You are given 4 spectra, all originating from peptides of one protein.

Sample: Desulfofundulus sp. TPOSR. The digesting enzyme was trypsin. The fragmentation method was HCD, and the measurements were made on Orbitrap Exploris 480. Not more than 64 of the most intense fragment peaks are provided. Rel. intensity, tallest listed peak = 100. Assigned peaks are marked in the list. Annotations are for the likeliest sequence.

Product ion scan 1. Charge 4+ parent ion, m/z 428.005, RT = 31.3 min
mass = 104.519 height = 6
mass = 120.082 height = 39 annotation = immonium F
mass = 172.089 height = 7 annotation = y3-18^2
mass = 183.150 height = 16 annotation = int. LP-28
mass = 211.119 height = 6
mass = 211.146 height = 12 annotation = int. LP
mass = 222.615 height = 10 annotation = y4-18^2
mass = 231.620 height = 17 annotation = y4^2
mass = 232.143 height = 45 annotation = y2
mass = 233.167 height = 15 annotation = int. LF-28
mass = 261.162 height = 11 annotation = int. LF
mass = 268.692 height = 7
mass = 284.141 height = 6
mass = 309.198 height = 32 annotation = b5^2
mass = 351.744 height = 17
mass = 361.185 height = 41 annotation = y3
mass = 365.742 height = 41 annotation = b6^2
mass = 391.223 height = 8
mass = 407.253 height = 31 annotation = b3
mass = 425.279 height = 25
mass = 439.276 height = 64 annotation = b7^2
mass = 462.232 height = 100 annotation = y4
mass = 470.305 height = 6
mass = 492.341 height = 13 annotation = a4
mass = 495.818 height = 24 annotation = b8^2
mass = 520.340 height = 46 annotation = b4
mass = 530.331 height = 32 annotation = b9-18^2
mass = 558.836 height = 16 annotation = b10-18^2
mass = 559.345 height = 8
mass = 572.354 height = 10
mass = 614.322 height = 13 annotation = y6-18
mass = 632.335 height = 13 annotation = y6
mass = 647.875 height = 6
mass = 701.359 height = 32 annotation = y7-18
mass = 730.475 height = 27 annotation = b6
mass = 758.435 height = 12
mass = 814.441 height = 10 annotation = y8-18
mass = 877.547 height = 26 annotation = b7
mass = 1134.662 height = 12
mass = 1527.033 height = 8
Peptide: IRHLPLFLSGLTEGR (secure, 99%)

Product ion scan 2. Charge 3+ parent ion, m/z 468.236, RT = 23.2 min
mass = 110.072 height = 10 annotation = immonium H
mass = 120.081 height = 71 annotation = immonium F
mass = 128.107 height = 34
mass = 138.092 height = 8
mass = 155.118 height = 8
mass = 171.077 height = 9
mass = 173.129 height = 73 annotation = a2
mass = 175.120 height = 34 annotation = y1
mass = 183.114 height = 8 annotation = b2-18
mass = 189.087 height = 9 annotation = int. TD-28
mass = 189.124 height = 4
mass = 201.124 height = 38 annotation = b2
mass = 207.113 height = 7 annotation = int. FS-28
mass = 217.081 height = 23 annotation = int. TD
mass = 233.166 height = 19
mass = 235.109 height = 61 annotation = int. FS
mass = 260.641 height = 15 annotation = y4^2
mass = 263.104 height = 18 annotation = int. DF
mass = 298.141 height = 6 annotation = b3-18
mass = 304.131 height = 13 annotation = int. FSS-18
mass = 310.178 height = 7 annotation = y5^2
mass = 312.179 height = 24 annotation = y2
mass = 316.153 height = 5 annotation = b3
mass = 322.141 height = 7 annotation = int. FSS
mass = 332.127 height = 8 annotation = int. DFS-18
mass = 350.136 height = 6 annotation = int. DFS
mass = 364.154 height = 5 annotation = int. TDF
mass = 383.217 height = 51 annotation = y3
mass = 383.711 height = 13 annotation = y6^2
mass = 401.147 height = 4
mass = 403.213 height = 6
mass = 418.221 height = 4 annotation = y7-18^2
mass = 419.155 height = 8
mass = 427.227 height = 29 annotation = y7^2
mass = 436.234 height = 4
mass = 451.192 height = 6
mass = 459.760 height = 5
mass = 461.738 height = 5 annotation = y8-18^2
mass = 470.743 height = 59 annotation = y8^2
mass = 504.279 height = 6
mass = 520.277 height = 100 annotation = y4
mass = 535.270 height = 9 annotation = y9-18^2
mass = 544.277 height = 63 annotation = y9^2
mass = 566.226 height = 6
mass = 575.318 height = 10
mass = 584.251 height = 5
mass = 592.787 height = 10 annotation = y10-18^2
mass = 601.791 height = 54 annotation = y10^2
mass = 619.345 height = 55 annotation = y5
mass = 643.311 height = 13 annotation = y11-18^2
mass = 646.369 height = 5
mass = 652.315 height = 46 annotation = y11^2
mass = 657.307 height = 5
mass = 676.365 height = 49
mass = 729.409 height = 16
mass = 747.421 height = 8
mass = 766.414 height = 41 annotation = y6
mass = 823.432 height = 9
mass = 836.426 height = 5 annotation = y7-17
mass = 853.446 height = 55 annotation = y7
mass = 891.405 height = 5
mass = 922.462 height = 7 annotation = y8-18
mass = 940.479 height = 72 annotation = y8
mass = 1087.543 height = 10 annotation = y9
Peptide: VTDFSSFVHAHR (secure, 99%)
Another precursor seems to contribute: LFTAESIR [z=2] - y4 = 504.28, y5 = 575.32, y6 = 676.37, y7 = 823.43

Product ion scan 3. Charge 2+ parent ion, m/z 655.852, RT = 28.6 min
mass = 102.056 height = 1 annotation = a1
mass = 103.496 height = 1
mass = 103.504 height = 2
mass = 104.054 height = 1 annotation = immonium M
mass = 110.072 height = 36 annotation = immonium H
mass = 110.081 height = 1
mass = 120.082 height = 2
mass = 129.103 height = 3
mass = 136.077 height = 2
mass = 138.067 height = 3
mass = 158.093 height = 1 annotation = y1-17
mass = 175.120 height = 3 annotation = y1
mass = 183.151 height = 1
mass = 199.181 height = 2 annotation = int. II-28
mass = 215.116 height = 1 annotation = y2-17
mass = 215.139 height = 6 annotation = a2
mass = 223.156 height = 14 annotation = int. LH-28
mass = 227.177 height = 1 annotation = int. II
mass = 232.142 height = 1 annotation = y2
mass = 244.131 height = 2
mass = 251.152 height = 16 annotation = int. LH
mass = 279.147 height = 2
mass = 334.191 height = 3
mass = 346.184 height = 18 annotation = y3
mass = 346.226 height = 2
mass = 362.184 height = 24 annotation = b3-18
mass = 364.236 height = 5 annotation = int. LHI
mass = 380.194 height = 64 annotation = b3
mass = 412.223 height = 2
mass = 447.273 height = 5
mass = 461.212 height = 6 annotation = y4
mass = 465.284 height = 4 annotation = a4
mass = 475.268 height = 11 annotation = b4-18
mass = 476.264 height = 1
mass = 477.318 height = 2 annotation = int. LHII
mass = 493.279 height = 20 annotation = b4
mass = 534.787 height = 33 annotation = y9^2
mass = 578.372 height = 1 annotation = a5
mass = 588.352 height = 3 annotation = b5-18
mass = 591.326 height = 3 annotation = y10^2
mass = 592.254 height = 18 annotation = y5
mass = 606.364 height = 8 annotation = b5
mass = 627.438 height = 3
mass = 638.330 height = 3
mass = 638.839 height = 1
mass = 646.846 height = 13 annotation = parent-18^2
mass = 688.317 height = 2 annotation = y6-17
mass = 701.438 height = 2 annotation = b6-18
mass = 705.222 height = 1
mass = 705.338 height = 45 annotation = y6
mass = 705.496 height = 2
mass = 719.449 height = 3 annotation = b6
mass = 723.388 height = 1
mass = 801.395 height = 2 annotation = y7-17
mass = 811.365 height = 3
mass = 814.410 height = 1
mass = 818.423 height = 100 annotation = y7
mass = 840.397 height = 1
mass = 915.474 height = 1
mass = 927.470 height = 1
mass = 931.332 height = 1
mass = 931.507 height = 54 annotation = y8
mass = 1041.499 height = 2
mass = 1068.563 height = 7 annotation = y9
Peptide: ELHIILMDNGR (secure, 99%)

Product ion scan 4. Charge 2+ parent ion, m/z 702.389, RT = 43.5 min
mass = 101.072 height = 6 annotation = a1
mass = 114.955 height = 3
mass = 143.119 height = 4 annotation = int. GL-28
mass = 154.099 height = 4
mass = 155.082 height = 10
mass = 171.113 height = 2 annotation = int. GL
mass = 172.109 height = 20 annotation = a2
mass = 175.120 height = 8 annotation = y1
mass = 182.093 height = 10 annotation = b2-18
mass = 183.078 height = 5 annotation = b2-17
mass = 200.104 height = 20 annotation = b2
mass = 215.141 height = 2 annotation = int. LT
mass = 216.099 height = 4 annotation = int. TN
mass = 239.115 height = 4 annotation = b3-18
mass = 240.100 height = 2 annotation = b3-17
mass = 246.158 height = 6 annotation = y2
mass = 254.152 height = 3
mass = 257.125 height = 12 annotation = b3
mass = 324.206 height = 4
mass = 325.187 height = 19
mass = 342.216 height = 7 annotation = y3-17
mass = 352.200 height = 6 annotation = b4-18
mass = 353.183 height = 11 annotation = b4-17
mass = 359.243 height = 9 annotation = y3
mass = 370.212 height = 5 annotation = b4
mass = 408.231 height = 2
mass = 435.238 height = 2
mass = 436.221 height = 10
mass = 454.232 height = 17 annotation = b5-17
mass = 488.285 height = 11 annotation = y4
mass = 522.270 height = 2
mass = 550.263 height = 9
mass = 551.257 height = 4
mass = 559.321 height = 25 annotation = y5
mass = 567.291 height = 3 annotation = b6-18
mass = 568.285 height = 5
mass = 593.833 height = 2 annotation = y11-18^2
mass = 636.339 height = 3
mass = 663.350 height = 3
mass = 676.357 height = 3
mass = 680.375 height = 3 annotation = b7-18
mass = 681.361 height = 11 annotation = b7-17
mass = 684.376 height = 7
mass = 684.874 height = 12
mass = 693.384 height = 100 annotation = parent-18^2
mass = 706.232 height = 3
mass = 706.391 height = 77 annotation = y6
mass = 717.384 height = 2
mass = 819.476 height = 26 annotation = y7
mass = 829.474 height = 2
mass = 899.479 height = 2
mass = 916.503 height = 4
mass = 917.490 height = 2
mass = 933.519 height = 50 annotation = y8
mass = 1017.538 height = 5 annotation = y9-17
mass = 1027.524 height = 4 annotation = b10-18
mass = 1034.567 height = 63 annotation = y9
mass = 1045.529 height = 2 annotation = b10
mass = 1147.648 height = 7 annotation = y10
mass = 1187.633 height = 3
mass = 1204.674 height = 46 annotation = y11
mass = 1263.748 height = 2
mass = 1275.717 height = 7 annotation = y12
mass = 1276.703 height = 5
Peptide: QAGLTNIFAELAR (secure, 99%)

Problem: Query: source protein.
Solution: Iron-sulfur cluster-binding protein (SAMN02745219_00336, A0A1M6B7J8, Desulfofundulus thermosubterraneus).

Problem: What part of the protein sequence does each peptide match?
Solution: ELHIILMDNGR (287-297), IRHLPLFLSGLTEGR (432-446), QAGLTNIFAELAR (518-530), VTDFSSFVHAHR (580-591).

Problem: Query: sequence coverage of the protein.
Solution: Coverage 7% (51/718 residues).